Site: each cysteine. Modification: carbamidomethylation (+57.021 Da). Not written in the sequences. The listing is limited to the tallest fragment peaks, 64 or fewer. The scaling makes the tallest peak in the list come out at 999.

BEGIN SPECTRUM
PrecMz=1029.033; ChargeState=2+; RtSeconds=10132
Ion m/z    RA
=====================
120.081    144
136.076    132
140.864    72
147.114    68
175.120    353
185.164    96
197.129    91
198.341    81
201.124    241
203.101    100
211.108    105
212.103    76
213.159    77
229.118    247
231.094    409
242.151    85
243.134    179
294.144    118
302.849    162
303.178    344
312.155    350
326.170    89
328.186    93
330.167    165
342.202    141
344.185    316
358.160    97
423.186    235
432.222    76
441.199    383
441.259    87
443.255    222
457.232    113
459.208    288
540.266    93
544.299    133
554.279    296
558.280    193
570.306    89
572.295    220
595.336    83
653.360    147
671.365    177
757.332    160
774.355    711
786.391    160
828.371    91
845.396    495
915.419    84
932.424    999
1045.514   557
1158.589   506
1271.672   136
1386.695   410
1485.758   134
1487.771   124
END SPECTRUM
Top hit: EVTELVDILLSAPNMEQR - 99%
Molecular formula: C88H149N23O31S
Calculated mass: 2056.0511 Da
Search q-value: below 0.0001
Stretches of unproven order: E1-V2, P13-M15
Matched peaks:
- 175.12: y1 +R
- 303.18: y2 +Q
- 432.22: y3 +E
- 774.36: y6 +PNM
- 845.40: y7 +A
- 932.42: y8 +S
- 1045.51: y9 +L
- 1158.59: y10 +L
- 1271.67: y11 +I
- 1386.70: y12 +D
- 1485.76: y13 +V
- 229.12: b2 +EV
- 330.17: b3 +T
- 459.21: b4 +E
- 572.30: b5 +L
- 671.37: b6 +V
- 786.39: b7 +D
- 757.33: y6-NH3
- 828.37: y7-NH3
- 211.11: b2-H2O
- 312.16: b3-H2O
- 441.20: b4-H2O
- 554.28: b5-H2O
- 653.36: b6-H2O
- 201.12: a2
- 544.30: a5
- 185.16: internal LV-CO
- 212.10: internal PN
- 213.16: internal LV
- 243.13: internal EL
- 326.17: internal TEL-H2O
- 328.19: internal LVD
- 342.20: internal ELV
- 344.19: internal TEL
- 457.23: internal ELVD

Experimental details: Species in the dataset: Candida albicans and Proteus mirabilis HI4320. Sample details: strain: HI4320; medium: KBM cell culture medium; treatment: none (unconditioned medium); time: 5 h. Enzymatic digestion was performed using trypsin. Measurements were performed with Q Exactive HF as the instrument.